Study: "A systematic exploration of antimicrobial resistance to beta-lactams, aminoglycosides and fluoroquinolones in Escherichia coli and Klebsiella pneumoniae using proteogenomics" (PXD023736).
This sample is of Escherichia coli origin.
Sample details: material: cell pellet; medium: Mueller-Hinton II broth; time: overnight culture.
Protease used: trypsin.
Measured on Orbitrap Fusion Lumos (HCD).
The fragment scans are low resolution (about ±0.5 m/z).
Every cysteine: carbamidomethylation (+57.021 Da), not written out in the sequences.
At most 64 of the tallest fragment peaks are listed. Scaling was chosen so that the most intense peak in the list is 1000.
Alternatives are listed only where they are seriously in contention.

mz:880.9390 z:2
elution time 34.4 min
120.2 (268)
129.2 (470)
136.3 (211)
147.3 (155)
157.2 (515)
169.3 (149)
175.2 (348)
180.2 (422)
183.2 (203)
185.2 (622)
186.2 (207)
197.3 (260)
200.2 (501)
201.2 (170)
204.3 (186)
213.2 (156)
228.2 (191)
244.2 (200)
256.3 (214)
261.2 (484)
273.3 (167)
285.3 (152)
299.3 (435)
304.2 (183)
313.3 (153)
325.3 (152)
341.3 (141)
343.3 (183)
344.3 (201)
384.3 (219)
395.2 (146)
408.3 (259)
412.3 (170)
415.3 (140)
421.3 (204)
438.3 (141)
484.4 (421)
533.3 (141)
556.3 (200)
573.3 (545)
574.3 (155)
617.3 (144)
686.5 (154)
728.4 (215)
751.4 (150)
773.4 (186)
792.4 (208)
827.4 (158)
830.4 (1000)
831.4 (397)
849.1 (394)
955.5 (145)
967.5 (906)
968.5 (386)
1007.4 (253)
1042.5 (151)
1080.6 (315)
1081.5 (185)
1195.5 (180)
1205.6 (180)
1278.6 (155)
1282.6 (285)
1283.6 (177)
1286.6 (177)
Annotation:
| m/z | ion |
|---|---|
| 175.2 | y1 |
| 304.2 | y2 |
| 573.3 | y5 |
| 686.5 | y6 |
| 773.4 | y7 |
| 830.4 | y8 |
| 967.5 | y9 |
| 484.4 | y9^2 |
| 1080.6 | y10 |
| 1195.5 | y11 |
| 1282.6 | y12 |
| 261.2 | b2 |
| 408.3 | b3 |
| 157.2 | y1-H2O |
| 556.3 | y5-NH3 |
| 120.2 | imm F |
| 574.3 | y5 M+1 |
| 831.4 | y8 M+1 |
| 968.5 | y9 M+1 |
| 1081.5 | y10 M+1 |
| 1283.6 | y12 M+1 |
Best match: LM(+15.99)FASDIHGSLPATER
Estimated confidence: 99%
Other contenders: -
Modified residues: oxidation on M2
Molecular formula: C76H121N21O25S
Intensity explained: 45%
Backbone bonds with an ion: 12 of 15
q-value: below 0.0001
Residues whose order the peaks leave open: L1-M2, P12-T14